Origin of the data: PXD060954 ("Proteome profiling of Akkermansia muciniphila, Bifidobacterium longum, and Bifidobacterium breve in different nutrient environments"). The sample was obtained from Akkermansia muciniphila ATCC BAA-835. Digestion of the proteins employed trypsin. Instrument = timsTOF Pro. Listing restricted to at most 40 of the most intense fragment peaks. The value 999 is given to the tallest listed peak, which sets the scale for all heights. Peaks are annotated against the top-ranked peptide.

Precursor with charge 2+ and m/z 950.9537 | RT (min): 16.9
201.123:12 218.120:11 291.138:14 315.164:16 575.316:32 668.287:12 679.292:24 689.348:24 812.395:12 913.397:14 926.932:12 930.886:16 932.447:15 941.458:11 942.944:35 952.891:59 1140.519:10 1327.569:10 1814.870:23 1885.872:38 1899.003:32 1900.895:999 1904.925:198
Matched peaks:
| m/z | ion |
|---|---|
| 679.292 | y6 |
| 913.397 | y8 |
| 1140.519 | y10 |
| 315.164 | b3 |
| 575.316 | b5 |
| 1900.895 | p |
Best hit: DKAFIDANISFSSSNER
Est. probability: 0.90
Alternatives: n/a
Modifications: none | Formula: C81H125N23O30 | Calculated mass: 1899.8963 Da | Precursor mass error: -1.8 ppm | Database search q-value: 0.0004 | Protein match: Lipoprotein (Amuc_0360, B2UMZ3) | Location: 127-143 | Residues whose order the peaks leave open: D1-A3, F4-I5, D6-A7, N8-I9, S10-F11, S12-R17